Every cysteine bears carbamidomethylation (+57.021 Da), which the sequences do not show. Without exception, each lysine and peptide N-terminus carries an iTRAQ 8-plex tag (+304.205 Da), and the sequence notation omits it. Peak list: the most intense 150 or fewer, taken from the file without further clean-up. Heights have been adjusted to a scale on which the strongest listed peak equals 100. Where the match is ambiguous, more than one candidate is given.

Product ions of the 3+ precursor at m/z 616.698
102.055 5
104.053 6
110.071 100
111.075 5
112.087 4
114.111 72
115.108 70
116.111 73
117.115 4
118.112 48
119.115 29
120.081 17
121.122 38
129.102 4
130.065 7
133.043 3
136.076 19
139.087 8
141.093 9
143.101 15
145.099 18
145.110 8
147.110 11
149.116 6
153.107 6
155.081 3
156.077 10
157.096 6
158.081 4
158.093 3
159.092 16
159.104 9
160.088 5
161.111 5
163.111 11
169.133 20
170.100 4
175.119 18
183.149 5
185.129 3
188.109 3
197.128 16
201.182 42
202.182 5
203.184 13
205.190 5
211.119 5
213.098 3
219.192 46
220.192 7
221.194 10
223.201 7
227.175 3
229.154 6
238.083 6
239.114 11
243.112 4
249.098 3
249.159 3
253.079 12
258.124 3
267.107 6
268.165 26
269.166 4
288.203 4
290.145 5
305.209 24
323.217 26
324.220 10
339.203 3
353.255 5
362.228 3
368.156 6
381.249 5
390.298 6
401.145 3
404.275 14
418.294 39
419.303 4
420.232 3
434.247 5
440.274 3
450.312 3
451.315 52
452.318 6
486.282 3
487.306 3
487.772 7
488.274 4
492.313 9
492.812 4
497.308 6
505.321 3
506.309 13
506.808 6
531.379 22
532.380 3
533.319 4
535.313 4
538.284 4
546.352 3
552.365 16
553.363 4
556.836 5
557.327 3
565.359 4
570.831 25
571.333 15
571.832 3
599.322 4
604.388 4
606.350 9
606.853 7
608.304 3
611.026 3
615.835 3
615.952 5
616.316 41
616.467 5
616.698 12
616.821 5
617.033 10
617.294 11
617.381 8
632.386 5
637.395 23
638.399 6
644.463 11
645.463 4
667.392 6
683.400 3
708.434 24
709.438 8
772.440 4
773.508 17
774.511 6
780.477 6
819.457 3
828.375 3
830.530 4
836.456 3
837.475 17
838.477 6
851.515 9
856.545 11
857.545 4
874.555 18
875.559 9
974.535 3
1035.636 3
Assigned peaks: y1 +K at 451.315, y2 +W at 637.395, y3 +A at 708.434, y4 +E at 837.475, y5 +H at 974.535, y5^2+ at 487.772, b1 +I at 418.294, b2 +I at 531.379, b3 +L at 644.463, b4 +E at 773.508, b5 +T at 874.555, b6^2+ +H at 506.309, b7^2+ +E at 570.831, b8^2+ +A at 606.350, y4-H2O at 819.457, b5-H2O at 856.545, b6-H2O^2+ at 497.308, a1 at 390.298, precursor-NH3^3+ at 611.026, precursor^3+ at 616.698, ETH internal at 368.156, E immonium at 102.055, H immonium at 110.071, W immonium at 159.092, tag reporter at 114.111, tag reporter at 115.108, tag reporter at 116.111, tag reporter at 117.115, tag reporter at 118.112, tag reporter at 119.115, tag reporter at 121.122, H immonium 13C at 111.075, y1 13C at 452.318, y5^2+ 13C at 488.274, b6^2+ 13C at 506.808, b2 13C at 532.380, b7^2+ 13C at 571.333, b7^2+ 13C2 at 571.832, b8^2+ 13C at 606.853, precursor^3+ 13C at 617.033, y2 13C at 638.399, b3 13C at 645.463, y3 13C at 709.438, b4 13C at 774.511, y4 13C at 838.477, b5-H2O 13C at 857.545, b5 13C at 875.559
Candidate peptides:
1) IILETHEAWK [99%]
Formula: C72[13C]14H138N20[15N]2O22
Share of listed intensity explained: 52%
Neutral mass: 1847.072 Da
Order not shown by the fragments: none

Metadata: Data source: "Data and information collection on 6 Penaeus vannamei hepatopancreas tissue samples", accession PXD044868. Source organism: Penaeus vannamei. The peptides come from proteins digested with trypsin. Spectra were acquired on Q Exactive HF.